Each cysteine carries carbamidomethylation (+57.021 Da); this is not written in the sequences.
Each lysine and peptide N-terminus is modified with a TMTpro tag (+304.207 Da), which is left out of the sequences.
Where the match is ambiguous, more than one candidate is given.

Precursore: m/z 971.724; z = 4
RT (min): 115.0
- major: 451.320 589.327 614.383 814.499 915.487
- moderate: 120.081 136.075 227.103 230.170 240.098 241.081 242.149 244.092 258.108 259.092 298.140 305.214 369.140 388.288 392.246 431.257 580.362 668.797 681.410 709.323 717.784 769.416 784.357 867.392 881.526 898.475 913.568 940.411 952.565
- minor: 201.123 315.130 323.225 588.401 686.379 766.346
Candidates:
#1 SQS[+79.9663]PTQLQDSPEAGGEQEEEQAFLVSLYK, highly likely
PTMs: phosphorylation on S3; Bond coverage: 6 of 28; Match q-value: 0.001; From protein: AT-rich interactive domain-containing protein 5A (Arid5a, Q3U108); Position in protein: 34-62; Measured neutral mass: 3882.867 Da
Matched peaks:
120.081 immonium F
136.075 immonium Y
201.123 int SL
227.103 int PE
240.098 int EQ-H2O
241.081 int EE-H2O
242.149 int QL
244.092 int QD
258.108 int EQ
259.092 int EE
298.140 int PEA
305.214 intact tag
315.130 int GEQ
392.246 b1
451.320 y1
589.327 b3-H3PO4
614.383 y2
686.379 b4-H3PO4
766.346 b4-H2O
784.357 b4
814.499 y4
867.392 b5-H2O
913.568 y5
915.487 b6-H3PO4

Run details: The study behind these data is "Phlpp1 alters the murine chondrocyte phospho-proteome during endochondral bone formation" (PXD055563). The sample material stems from Mus musculus. Sample details: material: chondrocytes; extract: phosphopeptide enriched (Fe-NTA); fraction: 05. The peptides result from digestion with trypsin. Spectrometer: Orbitrap Fusion Lumos.